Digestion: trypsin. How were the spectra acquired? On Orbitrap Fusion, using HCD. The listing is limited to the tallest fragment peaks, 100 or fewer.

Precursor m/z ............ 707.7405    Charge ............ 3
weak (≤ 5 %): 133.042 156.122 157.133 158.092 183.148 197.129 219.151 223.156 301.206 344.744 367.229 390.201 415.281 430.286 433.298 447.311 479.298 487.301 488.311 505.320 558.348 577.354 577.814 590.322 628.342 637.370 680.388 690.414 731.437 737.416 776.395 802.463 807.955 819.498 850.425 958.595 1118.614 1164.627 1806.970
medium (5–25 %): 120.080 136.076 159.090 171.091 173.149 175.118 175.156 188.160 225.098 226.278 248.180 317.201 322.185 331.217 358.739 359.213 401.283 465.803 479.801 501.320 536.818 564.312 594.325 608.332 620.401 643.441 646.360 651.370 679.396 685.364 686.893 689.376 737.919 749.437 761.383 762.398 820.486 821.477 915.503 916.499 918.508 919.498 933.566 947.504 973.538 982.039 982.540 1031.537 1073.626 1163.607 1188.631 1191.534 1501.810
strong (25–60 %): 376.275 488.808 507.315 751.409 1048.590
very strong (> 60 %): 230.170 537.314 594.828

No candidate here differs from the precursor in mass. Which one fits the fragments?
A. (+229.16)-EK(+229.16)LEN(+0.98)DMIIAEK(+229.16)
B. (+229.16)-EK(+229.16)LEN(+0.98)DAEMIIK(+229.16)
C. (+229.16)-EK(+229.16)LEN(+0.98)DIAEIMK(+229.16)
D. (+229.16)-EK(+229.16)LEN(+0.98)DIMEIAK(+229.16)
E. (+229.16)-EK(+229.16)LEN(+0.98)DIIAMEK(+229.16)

The answer is C.

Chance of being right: 99%
Annotated peaks: [(230.170, "intact tag"), (331.217, "a1"), (358.739, "b2^2"), (359.213, "b1"), (376.275, "y1"), (415.281, "b3^2"), (479.801, "b4^2"), (507.315, "y2"), (537.314, "b5^2"), (594.828, "b6^2"), (620.401, "y3"), (651.370, "b7^2"), (686.893, "b8^2"), (731.437, "y4-18"), (749.437, "y4"), (751.409, "b9^2"), (802.463, "y5-18"), (807.955, "b10^2"), (820.486, "y5"), (933.566, "y6"), (958.595, "b4"), (1048.590, "y7"), (1073.626, "b5"), (1163.607, "y8"), (1501.810, "b9")]